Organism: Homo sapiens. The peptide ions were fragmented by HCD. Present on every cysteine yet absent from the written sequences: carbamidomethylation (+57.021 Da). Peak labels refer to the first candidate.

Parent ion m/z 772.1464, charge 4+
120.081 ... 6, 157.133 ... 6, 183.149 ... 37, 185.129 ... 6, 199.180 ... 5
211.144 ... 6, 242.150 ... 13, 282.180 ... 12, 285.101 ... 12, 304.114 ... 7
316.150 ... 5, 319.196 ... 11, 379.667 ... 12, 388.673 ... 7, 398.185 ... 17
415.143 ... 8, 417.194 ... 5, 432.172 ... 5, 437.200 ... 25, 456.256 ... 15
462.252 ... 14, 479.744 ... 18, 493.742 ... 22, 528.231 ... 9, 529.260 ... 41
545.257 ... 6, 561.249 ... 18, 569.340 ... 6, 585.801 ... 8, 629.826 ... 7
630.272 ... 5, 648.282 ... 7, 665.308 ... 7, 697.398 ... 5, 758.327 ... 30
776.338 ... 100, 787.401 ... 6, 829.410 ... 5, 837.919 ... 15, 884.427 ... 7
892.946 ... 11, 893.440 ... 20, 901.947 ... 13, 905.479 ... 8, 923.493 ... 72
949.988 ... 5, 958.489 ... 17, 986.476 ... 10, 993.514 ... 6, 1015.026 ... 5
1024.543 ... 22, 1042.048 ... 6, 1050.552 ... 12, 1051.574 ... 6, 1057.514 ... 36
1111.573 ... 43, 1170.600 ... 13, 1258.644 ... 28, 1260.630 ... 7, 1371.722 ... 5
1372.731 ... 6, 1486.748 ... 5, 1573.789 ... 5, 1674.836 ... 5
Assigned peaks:
m/z 319.196: y3+
m/z 456.256: y4+
m/z 569.340: y5+
m/z 697.398: y6+
m/z 923.493: y8+
m/z 462.252: y8++
m/z 1024.543: y9+
m/z 1111.573: y10+
m/z 1258.644: y11+
m/z 629.826: y11++
m/z 1371.722: y12+
m/z 1486.748: y13+
m/z 1573.789: y14+
m/z 787.401: y14++
m/z 1674.836: y15+
m/z 837.919: y15++
m/z 901.947: y16++
m/z 958.489: y17++
m/z 1015.026: y18++
m/z 1050.552: y19++
m/z 285.101: b2+
m/z 398.185: b3+
m/z 561.249: b4+
m/z 648.282: b5+
m/z 776.338: b6+
m/z 388.673: b6++
m/z 437.200: b7++
m/z 986.476: b8+
m/z 493.742: b8++
m/z 1057.514: b9+
m/z 529.260: b9++
m/z 1170.600: b10+
m/z 585.801: b10++
m/z 905.479: y8-H2O+
m/z 829.410: y15-NH3++
m/z 892.946: y16-H2O++
m/z 893.440: y16-NH3++
m/z 1042.048: y19-NH3++
m/z 630.272: b5-H2O+
m/z 758.327: b6-H2O+
m/z 379.667: b6-H2O++
m/z 993.514: b9-CH4SO+
m/z 157.133: IA-CO internal
m/z 183.149: PI-CO internal
m/z 185.129: IA internal
m/z 211.144: PI internal
m/z 242.150: LQ internal
m/z 282.180: PIA internal
m/z 304.114: TSD internal
m/z 316.150: SDL internal
m/z 432.172: QTSD internal
m/z 120.081: immonium F
m/z 1372.731: y12+ isotope
Peptide call: M[+15.9949]HIYSQPIAILQTSDLFSTPEQLHTAK
Probability correct: 0.99
Intensity explained: 91%
Bond coverage: 22 of 26
Protein match: Protein FAM171B (FAM171B, Q6P995)
Position in protein: 532-558
Neutral mass: 3084.556 Da
Order taken from the database: M1-H2, P20-E21, T25-K27